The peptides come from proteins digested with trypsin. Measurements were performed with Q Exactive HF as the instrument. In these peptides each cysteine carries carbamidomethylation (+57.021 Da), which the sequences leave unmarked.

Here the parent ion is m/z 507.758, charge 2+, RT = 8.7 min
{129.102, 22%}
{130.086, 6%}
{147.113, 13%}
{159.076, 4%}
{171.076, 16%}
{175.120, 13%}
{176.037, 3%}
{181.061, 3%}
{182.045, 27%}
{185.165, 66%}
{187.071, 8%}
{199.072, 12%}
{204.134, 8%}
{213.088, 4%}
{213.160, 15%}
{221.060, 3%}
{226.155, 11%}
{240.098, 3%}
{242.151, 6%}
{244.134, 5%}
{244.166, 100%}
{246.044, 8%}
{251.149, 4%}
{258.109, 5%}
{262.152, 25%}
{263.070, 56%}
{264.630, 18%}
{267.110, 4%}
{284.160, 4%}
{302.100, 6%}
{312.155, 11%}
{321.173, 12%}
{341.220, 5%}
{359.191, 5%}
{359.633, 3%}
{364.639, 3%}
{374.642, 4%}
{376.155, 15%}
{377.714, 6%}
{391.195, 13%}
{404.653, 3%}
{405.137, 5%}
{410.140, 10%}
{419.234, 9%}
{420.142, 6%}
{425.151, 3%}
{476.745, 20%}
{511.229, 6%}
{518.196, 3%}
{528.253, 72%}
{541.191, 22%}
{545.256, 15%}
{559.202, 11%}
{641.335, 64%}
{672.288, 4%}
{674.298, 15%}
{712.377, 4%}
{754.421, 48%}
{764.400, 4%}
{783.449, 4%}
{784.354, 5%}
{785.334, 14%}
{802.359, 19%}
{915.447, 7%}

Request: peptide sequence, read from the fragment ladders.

At charge 2+, a precursor m/z of 507.758 gives a neutral mass of 1013.501 Da.

Here is the y series, read from the C-terminus and starting from water plus a proton (19.018):
y1 147.113: +128.095 = K
y2 244.166: +97.053 = P
y3 359.191: +115.025 = D
y? 545.256: +186.065 = tentatively W, or A + D, or E + G, order unknown
y? 674.298: +129.042 = E
y? 802.359: +128.061 = Q
y? 915.447: +113.088 = L/I
MH+ exceeds the last y ion by 99.06, corresponding to V

b ions: N-terminus first, starting mass one proton (1.007):
b2 213.160: +212.153 = tentatively L/I + V, order unknown
b3 341.220: +128.060 = Q

Result: VLQE{186.065}DPK, incomplete where a mass is shown. L is written for L/I.

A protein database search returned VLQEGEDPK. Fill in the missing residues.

Gap 186.065 -> GE (186.064)
Total: 1013.503 Da calculated, 1013.501 Da from the precursor.

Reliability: high
Annotated peaks:
147.113 → y1
244.166 → y2
359.191 → y3
545.256 → y5
674.298 → y6
802.359 → y7
915.447 → y8
213.160 → b2
341.220 → b3
129.102 → y1-H2O
130.086 → y1-NH3
226.155 → y2-H2O
784.354 → y7-H2O
785.334 → y7-NH3
185.165 → a2
302.100 → GED internal
Likely interfering peptide: DM(+15.99)IIHESR [z=2] - y1 175.120, y2 262.152, b2 263.070, b3 376.155, y3 391.195, y4 528.253, y5 641.335, y6 754.421